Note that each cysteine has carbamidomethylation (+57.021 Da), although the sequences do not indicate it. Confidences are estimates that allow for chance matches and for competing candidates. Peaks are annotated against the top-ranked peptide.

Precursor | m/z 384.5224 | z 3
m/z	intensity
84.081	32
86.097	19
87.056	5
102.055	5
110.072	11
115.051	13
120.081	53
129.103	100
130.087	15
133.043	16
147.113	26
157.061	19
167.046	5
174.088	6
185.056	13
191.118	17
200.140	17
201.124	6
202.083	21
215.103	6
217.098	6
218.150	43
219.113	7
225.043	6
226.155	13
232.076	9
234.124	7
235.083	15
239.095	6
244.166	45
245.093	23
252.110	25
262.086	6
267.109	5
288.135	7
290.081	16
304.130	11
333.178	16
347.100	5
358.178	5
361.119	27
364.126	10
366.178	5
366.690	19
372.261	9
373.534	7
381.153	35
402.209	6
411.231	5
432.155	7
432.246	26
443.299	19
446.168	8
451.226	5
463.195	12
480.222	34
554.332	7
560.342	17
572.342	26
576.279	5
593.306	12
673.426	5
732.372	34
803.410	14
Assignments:
imm K-17 84.081
imm N 87.056
imm E 102.055
imm F 120.081
y(1)-18 129.103
y(1)-17 130.087
imm C(cam) 133.043
y(1) 147.113
a(2) 174.088
b(2)-17 185.056
b(2) 202.083
y(2)-18 226.155
y(2) 244.166
y(6)-17^2 358.178
internal ACE 361.119
y(6)^2 366.690
y(3) 372.261
y(7)^2 402.209
internal ACEA 432.155
y(4) 443.299
y(5)-18 554.332
y(5) 572.342
p^2 576.279
y(6) 732.372
y(7) 803.410
Putative IDs:
  SNFACEAKPK (prob. 0.99)
PTMs: only the fixed ones; Elemental formula: C49H78N14O16S; Calculated monoisotopic mass: 1150.5441 Da; Error: +1.1 ppm; Share of listed intensity explained: 51%

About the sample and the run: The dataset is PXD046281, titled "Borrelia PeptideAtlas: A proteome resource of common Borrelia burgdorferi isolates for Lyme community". The sample originates from Borreliella burgdorferi. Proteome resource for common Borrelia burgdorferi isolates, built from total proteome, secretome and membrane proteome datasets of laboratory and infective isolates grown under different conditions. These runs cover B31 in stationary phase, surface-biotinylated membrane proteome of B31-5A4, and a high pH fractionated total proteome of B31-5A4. The sample: run type: fraction series; strain: B31-5A4; extract: total proteome, high pH reversed-phase fractionation; fraction: fraction 11.